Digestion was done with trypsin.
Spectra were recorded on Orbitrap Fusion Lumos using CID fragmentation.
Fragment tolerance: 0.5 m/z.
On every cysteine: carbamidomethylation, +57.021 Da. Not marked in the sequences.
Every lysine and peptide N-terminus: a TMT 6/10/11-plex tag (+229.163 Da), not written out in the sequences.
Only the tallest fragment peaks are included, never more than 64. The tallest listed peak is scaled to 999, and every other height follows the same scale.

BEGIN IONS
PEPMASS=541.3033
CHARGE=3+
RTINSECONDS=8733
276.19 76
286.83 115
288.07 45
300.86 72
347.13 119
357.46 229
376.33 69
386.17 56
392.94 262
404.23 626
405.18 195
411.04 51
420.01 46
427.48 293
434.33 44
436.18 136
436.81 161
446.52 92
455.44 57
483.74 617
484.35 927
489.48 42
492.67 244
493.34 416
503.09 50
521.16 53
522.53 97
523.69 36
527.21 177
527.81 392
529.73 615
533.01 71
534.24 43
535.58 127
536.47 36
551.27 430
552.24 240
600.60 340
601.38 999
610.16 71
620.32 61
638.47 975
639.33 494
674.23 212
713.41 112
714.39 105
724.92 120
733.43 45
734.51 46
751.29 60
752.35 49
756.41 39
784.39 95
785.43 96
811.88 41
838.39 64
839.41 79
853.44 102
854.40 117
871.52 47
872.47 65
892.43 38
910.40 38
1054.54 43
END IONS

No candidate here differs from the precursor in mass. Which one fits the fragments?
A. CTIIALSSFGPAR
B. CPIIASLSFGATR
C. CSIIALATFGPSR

CPIIASLSFGATR, choice B.

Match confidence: 0.99
What each peak is:
  347.13 y3
  357.46 b4²⁺
  376.33 y7²⁺
  386.17 y4-H2O
  392.94 b5²⁺
  404.23 y4
  405.18 y4 M+1
  420.01 y8²⁺
  427.48 b6-H2O²⁺
  436.18 b6²⁺
  455.44 y9²⁺
  483.74 b7-H2O²⁺
  492.67 b7²⁺
  527.21 b8-H2O²⁺
  535.58 precursor-H2O³⁺
  551.27 y5
  620.32 y6-H2O
  638.47 b10²⁺ or y6
  674.23 b11²⁺
  713.41 b4
  733.43 y7-H2O
  751.29 y7
  784.39 b5
  838.39 y8
  853.44 b6-H2O
  871.52 b6